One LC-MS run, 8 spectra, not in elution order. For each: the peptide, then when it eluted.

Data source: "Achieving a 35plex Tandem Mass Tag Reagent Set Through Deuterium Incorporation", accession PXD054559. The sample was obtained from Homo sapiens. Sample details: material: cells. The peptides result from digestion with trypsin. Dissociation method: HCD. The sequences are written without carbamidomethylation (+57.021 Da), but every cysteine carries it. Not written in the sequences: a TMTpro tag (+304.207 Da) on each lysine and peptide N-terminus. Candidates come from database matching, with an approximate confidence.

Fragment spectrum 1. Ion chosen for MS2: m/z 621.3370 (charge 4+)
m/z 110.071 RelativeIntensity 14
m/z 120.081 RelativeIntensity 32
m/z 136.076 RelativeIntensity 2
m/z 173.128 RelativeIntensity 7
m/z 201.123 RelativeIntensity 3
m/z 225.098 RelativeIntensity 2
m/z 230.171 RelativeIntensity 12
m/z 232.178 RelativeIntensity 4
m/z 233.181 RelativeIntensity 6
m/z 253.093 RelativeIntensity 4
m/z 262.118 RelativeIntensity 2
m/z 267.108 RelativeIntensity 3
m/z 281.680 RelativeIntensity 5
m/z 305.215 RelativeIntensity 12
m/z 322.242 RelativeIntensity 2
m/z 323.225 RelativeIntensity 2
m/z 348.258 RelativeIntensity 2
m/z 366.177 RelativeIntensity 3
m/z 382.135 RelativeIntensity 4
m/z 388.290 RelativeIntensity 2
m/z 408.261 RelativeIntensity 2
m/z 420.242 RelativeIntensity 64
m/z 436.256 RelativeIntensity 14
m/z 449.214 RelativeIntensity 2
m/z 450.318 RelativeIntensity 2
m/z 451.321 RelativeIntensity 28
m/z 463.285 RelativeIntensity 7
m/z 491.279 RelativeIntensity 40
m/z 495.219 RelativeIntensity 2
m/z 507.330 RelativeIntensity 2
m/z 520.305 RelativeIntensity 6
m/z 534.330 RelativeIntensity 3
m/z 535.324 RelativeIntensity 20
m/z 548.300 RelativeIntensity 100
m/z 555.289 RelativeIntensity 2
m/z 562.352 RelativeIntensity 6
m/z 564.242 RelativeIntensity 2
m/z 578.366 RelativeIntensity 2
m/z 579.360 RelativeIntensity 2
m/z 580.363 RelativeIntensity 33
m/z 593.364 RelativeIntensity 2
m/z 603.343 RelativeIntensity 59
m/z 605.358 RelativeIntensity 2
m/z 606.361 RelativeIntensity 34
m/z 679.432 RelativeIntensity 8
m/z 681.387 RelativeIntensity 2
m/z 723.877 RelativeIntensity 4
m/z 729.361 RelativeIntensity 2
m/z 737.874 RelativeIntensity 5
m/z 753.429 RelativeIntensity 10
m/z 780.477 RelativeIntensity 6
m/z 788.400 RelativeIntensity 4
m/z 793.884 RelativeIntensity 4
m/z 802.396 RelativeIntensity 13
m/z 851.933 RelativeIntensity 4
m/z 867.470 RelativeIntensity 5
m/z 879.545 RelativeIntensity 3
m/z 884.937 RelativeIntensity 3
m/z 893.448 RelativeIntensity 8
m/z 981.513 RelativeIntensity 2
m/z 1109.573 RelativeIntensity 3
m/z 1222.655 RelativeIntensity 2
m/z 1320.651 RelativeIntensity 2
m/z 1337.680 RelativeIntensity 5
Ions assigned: y1 at 451.321, y2 at 580.363, y3 at 679.432, y4 at 780.477, y5 at 879.545, b1 at 436.256, b2 at 535.324, b3 at 606.361, b4 at 753.429, b5 at 867.470, b6 at 981.513, b7 at 1109.573, b8 at 1222.655, b9 at 1337.680, b10++ at 737.874, b11++ at 802.396, b12++ at 851.933, y2-H2O at 562.352, y2-H2O++ at 281.680, b9-NH3 at 1320.651, b10-NH3++ at 729.361, b11-NH3++ at 793.884, b13-H2O++ at 893.448, a1 at 408.261, a2 at 507.330, a3 at 578.366, int VT-CO at 173.128, int VT at 201.123, int DH-CO at 225.098, int DH at 253.093, int FN at 262.118, int HE at 267.108, int IDH at 366.177, int DHE at 382.135, int IDHE at 495.219, imm. H at 110.071, imm. F at 120.081, whole tag at 305.215
Match: MVAFNNQIDHEVTVEK
Assignment confidence: high, 99%
Elution time: 59.8 minutes

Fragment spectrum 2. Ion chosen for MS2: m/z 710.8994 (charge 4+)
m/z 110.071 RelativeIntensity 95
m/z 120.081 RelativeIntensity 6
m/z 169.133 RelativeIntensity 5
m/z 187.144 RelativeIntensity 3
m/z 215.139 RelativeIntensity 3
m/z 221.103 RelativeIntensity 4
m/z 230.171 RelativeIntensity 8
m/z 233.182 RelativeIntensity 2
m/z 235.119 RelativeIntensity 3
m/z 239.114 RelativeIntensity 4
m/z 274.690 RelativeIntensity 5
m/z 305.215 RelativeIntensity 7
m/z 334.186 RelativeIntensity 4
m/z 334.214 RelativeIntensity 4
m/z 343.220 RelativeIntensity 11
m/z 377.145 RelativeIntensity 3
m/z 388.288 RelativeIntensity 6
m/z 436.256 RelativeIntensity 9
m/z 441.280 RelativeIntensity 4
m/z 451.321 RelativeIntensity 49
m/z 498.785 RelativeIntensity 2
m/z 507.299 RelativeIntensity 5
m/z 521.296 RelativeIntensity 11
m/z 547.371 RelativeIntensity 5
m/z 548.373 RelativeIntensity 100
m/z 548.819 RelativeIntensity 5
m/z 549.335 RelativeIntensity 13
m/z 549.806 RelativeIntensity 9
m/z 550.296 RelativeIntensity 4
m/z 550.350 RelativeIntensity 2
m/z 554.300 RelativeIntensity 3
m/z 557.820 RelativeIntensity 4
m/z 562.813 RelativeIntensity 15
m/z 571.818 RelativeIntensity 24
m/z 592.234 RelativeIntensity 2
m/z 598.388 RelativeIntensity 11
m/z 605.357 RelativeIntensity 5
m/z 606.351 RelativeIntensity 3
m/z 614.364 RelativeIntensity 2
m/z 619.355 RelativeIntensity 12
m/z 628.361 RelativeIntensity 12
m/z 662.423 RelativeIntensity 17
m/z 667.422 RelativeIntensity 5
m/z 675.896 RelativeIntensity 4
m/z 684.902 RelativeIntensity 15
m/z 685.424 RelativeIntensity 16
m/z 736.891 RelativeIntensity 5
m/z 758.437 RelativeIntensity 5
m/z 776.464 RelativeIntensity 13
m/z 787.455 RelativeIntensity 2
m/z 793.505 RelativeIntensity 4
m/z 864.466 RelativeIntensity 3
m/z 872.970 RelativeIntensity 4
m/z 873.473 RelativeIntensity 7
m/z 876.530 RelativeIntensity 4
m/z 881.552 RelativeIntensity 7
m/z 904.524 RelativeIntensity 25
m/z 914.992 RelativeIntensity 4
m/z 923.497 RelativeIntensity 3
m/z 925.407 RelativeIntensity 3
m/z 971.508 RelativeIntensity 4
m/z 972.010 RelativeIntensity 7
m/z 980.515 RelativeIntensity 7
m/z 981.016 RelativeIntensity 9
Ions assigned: y1 at 451.321, y2 at 548.373, y2++ at 274.690, y3 at 685.424, y3++ at 343.220, y5 at 881.552, y5++ at 441.280, y7++ at 548.819, y11++ at 736.891, b1 at 436.256, b2 at 549.335, b3 at 662.423, b4 at 776.464, b5 at 904.524, b6++ at 521.296, b7++ at 571.818, b8++ at 628.361, b9++ at 684.902, b10++ at 758.437, b13++ at 872.970, b14++ at 923.497, b15++ at 980.515, y3-H2O at 667.422, b7-H2O++ at 562.813, b8-H2O++ at 619.355, b9-H2O++ at 675.896, b13-NH3++ at 864.466, b14-NH3++ at 914.992, b15-H2O++ at 971.508, b15-NH3++ at 972.010, a5 at 876.530, int TL-CO at 187.144, int TL at 215.139, int HT-H2O at 221.103, int HP at 235.119, int HT at 239.114, int PVH at 334.186, int FGGD at 377.145, imm. H at 110.071, imm. F at 120.081, whole tag at 305.215, b13++ isotope at 873.473, b15++ isotope at 981.016
Match: MLINQHTLLFGGDTNPVHPK
Assignment confidence: high, 99%
Elution time: 71.7 minutes

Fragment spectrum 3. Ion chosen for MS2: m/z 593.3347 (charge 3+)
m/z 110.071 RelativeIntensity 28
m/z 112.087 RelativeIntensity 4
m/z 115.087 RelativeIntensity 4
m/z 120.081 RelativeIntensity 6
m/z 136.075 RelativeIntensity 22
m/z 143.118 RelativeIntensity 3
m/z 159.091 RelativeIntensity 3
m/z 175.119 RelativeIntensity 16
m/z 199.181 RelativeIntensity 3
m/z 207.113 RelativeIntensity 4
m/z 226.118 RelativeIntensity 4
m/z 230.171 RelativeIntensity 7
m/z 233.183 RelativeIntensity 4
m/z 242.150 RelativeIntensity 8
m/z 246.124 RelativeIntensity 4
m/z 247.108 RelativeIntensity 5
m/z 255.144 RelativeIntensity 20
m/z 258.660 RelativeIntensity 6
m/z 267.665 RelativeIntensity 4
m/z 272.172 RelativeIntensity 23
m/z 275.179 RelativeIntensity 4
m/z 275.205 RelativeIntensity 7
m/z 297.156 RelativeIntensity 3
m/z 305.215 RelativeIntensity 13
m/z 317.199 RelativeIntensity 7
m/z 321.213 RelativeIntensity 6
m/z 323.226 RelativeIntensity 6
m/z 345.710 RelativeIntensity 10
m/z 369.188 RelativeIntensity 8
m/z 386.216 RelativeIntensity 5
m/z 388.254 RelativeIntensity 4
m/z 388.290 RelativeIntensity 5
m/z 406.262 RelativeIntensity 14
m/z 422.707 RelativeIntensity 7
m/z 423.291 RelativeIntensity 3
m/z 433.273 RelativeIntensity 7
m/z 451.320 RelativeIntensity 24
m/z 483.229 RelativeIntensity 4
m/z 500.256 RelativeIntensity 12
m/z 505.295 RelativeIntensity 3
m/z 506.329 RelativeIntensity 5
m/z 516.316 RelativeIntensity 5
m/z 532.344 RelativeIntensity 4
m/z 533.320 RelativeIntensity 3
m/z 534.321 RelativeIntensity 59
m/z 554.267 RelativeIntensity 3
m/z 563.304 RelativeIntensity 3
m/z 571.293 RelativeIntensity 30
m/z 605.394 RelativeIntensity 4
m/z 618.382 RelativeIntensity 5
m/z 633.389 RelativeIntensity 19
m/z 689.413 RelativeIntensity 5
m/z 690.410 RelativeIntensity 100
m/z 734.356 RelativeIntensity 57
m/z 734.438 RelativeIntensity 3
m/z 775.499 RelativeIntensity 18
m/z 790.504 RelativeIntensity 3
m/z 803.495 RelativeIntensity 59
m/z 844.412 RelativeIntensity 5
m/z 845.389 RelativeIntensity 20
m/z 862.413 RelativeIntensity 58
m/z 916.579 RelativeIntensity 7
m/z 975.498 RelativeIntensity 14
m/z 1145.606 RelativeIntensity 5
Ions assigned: y1 at 175.119, y2 at 272.172, y3 at 386.216, y4 at 500.256, y5 at 571.293, y6 at 734.356, y7 at 862.413, y8 at 975.498, y10 at 1145.606, b1 at 406.262, b2 at 534.321, b3 at 633.389, b4 at 690.410, b5 at 803.495, b6 at 916.579, y2-NH3 at 255.144, y3-NH3 at 369.188, y4-NH3 at 483.229, y5-NH3 at 554.267, y7-NH3 at 845.389, a2 at 506.329, a3 at 605.394, a5 at 775.499, int IQ at 242.150, imm. R-NH3 at 112.087, imm. Y at 136.075, whole tag at 305.215
Match: TQVGLIQYANNPR
Assignment confidence: high, 99%
Elution time: 41.8 minutes

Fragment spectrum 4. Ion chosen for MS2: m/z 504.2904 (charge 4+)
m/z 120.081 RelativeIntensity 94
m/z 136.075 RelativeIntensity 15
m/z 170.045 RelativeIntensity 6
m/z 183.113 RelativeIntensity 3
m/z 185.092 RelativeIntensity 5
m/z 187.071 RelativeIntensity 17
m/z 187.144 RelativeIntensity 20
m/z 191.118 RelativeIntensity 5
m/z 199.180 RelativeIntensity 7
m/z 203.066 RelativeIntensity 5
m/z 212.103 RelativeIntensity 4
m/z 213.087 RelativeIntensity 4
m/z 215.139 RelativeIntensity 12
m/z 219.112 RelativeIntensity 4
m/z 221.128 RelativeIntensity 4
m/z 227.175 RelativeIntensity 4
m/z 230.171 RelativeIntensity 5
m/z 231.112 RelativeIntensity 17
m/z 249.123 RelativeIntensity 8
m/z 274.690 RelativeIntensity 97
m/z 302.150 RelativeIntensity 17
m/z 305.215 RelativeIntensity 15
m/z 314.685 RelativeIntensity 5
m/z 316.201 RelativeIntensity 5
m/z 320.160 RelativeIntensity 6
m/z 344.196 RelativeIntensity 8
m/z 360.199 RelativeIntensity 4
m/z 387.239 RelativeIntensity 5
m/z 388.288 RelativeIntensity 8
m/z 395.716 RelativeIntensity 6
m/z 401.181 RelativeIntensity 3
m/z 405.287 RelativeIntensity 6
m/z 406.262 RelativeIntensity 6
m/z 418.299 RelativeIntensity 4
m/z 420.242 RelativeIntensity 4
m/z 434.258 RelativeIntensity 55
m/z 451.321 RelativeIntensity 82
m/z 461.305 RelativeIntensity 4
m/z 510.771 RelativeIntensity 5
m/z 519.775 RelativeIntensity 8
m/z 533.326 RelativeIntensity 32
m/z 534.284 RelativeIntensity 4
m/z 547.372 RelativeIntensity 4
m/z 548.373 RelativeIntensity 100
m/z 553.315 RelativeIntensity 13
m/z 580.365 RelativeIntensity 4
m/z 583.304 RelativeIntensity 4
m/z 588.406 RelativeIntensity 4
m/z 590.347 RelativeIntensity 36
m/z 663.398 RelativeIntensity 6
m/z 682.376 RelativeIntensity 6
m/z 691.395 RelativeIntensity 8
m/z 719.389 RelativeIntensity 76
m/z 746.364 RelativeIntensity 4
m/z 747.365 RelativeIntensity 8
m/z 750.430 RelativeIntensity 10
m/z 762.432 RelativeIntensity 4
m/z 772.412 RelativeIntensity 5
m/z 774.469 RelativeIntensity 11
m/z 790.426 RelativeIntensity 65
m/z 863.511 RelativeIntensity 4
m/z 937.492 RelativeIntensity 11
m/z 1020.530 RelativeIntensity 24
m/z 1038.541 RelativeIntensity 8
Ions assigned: y1 at 451.321, y2 at 548.373, y2++ at 274.690, y3 at 663.398, y4 at 750.430, y5 at 863.511, b1 at 434.258, b2 at 533.326, b3 at 590.347, b4 at 719.389, b5 at 790.426, b6 at 937.492, b7 at 1038.541, b5-H2O at 772.412, b7-H2O at 1020.530, a1 at 406.262, a4 at 691.395, a5 at 762.432, int DP-CO at 185.092, int GE at 187.071, int TI-CO at 187.144, int AF-CO at 191.118, int IL-CO at 199.180, int SD at 203.066, int DP at 213.087, int TI at 215.139, int AF at 219.112, int FT-CO at 221.128, int IL at 227.175, int FT-H2O at 231.112, int FT at 249.123, int AFT-H2O at 302.150, int AFT at 320.160, imm. F at 120.081, whole tag at 305.215
Match: EVGEAFTILSDPK
Assignment confidence: high, 99%
Elution time: 80.7 minutes

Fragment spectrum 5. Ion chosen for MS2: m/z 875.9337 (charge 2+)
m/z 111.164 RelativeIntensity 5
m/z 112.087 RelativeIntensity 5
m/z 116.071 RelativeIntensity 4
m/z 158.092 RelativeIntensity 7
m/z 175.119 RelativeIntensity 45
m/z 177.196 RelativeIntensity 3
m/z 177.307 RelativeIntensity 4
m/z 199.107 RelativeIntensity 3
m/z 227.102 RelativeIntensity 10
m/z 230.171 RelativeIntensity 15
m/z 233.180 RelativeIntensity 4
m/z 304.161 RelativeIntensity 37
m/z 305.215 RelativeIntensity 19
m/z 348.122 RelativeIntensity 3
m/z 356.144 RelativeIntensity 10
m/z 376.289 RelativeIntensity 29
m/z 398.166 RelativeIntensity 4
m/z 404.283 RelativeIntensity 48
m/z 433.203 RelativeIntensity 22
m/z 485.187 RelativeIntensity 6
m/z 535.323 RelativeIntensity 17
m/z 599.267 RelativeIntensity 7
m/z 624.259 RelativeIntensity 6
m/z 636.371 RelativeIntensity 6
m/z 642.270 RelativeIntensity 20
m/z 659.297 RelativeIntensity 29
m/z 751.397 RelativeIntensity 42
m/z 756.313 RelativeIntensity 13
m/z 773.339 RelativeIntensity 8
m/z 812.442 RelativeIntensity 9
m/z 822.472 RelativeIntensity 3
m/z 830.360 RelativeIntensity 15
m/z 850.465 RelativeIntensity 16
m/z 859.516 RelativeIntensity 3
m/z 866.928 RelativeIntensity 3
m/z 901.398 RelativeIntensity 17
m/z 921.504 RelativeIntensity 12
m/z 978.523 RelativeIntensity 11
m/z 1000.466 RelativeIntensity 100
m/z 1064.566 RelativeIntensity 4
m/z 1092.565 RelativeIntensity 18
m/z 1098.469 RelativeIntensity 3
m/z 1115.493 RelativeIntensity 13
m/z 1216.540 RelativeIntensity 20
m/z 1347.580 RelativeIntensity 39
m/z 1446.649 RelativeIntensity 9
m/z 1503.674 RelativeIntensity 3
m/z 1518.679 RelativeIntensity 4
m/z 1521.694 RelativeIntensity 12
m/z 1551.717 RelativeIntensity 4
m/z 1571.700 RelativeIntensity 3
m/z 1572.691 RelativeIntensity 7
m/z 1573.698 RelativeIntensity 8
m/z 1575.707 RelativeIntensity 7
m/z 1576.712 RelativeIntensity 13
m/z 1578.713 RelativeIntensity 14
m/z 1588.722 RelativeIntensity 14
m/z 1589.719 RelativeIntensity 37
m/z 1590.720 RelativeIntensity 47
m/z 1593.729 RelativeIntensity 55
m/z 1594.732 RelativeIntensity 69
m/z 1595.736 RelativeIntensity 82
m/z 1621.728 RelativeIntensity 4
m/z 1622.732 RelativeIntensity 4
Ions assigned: y1 at 175.119, y2 at 304.161, y3 at 433.203, y5 at 659.297, y6 at 773.339, y7 at 830.360, y8 at 901.398, y9 at 1000.466, y10 at 1115.493, y11 at 1216.540, y12 at 1347.580, b1 at 404.283, b2 at 535.323, b3 at 636.371, b4 at 751.397, b5 at 850.465, b6 at 921.504, b7 at 978.523, b8 at 1092.565, y1-NH3 at 158.092, y5-NH3 at 642.270, y6-NH3 at 756.313, y10-NH3 at 1098.469, a1 at 376.289, a5 at 822.472, a8 at 1064.566, precursor-H2O++ at 866.928, int PE-CO at 199.107, int PE at 227.102, int MTD at 348.122, int PEE at 356.144, int GNPE at 398.166, int PEEE at 485.187, imm. R-NH3 at 112.087, whole tag at 305.215
Match: VMTDVAGNPEEER
Assignment confidence: high, 99%
Elution time: 30.0 minutes

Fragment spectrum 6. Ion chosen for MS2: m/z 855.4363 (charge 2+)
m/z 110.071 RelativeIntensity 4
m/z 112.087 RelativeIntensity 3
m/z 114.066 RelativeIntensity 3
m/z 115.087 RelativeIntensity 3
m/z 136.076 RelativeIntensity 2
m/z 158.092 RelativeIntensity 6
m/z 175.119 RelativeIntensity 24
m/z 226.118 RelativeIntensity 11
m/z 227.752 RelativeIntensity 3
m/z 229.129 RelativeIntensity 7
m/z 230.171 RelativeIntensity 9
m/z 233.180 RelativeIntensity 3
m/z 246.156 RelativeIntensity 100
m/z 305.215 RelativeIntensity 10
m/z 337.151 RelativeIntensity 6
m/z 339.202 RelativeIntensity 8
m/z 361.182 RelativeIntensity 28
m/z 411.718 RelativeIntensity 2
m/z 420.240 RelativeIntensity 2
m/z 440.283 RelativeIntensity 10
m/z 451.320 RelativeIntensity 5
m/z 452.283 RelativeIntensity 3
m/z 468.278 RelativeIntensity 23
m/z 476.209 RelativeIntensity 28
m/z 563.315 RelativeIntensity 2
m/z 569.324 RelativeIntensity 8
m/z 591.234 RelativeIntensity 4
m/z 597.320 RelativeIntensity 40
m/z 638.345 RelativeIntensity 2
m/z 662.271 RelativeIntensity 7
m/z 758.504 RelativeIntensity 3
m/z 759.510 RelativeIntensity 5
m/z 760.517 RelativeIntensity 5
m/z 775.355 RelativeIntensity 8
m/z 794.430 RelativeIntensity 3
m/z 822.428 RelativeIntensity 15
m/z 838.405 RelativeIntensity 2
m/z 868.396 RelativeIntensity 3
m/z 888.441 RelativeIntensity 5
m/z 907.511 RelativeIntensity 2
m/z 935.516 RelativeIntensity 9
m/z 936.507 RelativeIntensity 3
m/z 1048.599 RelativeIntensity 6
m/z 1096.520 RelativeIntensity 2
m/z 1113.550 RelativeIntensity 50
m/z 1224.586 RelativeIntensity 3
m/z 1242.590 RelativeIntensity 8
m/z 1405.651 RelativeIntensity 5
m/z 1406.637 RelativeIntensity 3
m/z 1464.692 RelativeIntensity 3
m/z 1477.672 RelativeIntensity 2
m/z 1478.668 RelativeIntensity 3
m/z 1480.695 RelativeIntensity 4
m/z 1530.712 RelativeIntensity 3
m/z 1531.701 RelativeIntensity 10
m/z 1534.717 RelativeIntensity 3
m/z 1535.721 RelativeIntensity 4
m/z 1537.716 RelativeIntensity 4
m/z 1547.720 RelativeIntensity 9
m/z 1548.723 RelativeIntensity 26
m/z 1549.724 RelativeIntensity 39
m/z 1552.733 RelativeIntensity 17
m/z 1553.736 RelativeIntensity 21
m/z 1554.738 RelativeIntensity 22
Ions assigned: y1 at 175.119, y2 at 246.156, y3 at 361.182, y4 at 476.209, y5 at 591.234, y6 at 662.271, y7 at 775.355, y8 at 888.441, y10 at 1113.550, y11 at 1242.590, b1 at 468.278, b2 at 597.320, b4 at 822.428, b5 at 935.516, b6 at 1048.599, y1-NH3 at 158.092, y2-NH3 at 229.129, y10-NH3 at 1096.520, y11-H2O at 1224.586, a1 at 440.283, a2 at 569.324, a4 at 794.430, int PQ at 226.118, int PQL at 339.202, int PQLL at 452.283, int PQLLAD at 638.345, imm. R-NH3 at 112.087, imm. Y at 136.076, whole tag at 305.215
Match: YEPQLLADDDAR
Assignment confidence: high, 99%
Elution time: 44.1 minutes

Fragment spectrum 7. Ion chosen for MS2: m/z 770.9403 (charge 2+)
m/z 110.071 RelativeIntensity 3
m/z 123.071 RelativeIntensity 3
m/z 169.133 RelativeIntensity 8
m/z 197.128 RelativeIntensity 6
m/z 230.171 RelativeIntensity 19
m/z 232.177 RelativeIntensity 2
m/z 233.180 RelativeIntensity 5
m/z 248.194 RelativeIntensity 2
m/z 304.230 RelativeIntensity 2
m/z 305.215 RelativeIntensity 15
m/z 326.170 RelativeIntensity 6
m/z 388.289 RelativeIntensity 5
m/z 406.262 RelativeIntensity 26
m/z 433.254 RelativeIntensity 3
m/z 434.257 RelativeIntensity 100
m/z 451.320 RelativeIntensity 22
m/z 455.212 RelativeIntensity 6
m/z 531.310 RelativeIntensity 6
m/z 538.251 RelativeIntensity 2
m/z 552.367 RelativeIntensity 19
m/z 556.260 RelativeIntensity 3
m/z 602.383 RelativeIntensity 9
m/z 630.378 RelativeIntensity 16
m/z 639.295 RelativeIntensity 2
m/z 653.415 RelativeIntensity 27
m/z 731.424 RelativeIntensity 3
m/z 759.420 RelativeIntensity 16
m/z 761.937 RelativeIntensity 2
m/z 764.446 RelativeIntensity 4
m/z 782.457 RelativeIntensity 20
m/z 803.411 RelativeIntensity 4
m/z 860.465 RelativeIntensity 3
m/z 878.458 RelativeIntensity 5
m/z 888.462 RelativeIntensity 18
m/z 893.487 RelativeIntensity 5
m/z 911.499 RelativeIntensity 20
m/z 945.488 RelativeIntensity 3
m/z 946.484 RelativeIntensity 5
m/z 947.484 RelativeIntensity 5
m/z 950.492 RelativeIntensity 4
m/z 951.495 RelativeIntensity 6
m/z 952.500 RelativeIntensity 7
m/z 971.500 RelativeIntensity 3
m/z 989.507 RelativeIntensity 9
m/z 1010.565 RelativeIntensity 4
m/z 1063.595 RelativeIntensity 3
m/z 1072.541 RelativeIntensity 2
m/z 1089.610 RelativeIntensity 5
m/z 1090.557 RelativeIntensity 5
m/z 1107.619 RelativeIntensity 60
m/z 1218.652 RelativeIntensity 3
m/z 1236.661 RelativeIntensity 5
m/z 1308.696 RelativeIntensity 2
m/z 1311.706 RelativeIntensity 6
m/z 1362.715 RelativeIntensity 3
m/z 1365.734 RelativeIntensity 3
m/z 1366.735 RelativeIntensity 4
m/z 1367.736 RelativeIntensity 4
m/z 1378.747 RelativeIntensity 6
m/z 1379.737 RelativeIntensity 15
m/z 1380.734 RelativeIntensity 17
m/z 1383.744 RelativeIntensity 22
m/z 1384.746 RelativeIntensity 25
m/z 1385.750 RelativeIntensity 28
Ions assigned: y1 at 451.320, y2 at 552.367, y3 at 653.415, y4 at 782.457, y5 at 911.499, y6 at 1010.565, y7 at 1107.619, b1 at 434.257, b2 at 531.310, b3 at 630.378, b4 at 759.420, b5 at 888.462, b6 at 989.507, b7 at 1090.557, y4-H2O at 764.446, y5-H2O at 893.487, y7-H2O at 1089.610, b6-H2O at 971.500, b7-H2O at 1072.541, a1 at 406.262, a3 at 602.383, a4 at 731.424, a5 at 860.465, precursor-H2O++ at 761.937, int PV-CO at 169.133, int PV at 197.128, int PVE at 326.170, int PVEE at 455.212, int PVEET at 556.260, whole tag at 305.215
Match: EPVEETTK
Assignment confidence: high, 99%
Elution time: 18.8 minutes

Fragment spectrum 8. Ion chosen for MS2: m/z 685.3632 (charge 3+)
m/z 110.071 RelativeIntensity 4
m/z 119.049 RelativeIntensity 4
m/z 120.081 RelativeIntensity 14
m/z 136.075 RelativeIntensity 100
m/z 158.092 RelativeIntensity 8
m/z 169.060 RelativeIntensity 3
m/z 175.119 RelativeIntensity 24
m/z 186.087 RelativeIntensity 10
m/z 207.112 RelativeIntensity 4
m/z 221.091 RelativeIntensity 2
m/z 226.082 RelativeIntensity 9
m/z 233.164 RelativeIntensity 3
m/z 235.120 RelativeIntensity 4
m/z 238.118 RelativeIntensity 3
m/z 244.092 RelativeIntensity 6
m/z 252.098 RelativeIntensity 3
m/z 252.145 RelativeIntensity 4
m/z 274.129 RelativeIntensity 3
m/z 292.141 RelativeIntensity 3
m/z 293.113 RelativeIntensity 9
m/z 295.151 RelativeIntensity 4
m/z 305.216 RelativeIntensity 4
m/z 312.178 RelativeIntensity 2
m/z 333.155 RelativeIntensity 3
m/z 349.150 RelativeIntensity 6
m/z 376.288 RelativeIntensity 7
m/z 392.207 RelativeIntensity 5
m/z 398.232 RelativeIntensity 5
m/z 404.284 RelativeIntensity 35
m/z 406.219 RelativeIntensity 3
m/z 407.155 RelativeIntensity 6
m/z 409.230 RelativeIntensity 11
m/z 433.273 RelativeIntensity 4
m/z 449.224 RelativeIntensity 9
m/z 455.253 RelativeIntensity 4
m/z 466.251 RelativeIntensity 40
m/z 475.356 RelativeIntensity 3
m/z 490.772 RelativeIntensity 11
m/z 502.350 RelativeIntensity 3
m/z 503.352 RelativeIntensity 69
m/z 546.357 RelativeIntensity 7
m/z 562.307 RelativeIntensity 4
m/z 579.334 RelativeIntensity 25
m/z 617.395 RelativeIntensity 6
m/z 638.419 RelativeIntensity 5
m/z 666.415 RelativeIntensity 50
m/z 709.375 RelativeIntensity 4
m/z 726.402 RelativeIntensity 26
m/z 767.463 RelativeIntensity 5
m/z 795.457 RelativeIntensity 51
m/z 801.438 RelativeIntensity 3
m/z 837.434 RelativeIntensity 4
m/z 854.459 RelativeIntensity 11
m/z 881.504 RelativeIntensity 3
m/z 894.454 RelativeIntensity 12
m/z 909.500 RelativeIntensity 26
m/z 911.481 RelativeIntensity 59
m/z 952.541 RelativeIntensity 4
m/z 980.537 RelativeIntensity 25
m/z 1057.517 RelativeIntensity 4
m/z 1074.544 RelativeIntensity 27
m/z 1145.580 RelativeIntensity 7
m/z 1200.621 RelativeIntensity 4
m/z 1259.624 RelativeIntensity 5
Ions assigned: y1 at 175.119, y2 at 312.178, y3 at 409.230, y4 at 466.251, y5 at 579.334, y6 at 726.402, y7 at 854.459, y8 at 911.481, y9 at 1074.544, y10 at 1145.580, y11 at 1259.624, b1 at 404.284, b2 at 503.352, b3 at 666.415, b4 at 795.457, b5 at 909.500, b6 at 980.537, b8 at 1200.621, y1-NH3 at 158.092, y2-NH3 at 295.151, y3-NH3 at 392.207, y4-NH3 at 449.224, y5-NH3 at 562.307, y6-NH3 at 709.375, y7-NH3 at 837.434, y8-NH3 at 894.454, y9-NH3 at 1057.517, a1 at 376.288, a2 at 475.356, a3 at 638.419, a4 at 767.463, a5 at 881.504, a6 at 952.541, int NA at 186.087, int YG at 221.091, int EN-H2O at 226.082, int PH at 235.120, int EN at 244.092, int GPH at 292.141, int YE at 293.113, int GQF at 333.155, int NAY at 349.150, int YEN at 407.155, imm. H at 110.071, imm. F at 120.081, imm. Y at 136.075, whole tag at 305.216
Match: VVYENAYGQFIGPHR
Assignment confidence: high, 99%
Elution time: 51.6 minutes